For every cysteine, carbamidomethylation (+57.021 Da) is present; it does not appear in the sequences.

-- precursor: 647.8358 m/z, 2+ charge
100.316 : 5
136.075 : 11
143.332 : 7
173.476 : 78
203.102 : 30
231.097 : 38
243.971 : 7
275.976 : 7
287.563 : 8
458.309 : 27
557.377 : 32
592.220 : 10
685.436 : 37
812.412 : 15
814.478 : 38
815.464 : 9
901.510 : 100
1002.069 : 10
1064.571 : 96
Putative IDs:
- TEYSEQVAIVR | 99%
Chemical formula: C56H91N15O20 | Order taken from the database: T1-E2, A8-R11
Interpreted peaks: 458.309 y(4) | 557.377 y(5) +V | 685.436 y(6) +Q | 814.478 y(7) +E | 901.510 y(8) +S | 1064.571 y(9) +Y | 231.097 b(2) +TE | 592.220 b(5)-H2O | 203.102 a(2) | 136.075 imm. Y

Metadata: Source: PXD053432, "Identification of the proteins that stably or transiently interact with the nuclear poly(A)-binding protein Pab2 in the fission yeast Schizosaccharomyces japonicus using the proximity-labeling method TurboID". Sample organism: Schizosaccharomyces japonicus. Experimental condition: material: vegetative cells; genotype: Pab2-TurboID fusion; treatment: bait: Pab2-TurboID proximity labeling; extract: streptavidin enrichment of biotinylated proteins. Digestion protease: trypsin. Mass spectrometer: Orbitrap Fusion. Fragmentation method: HCD.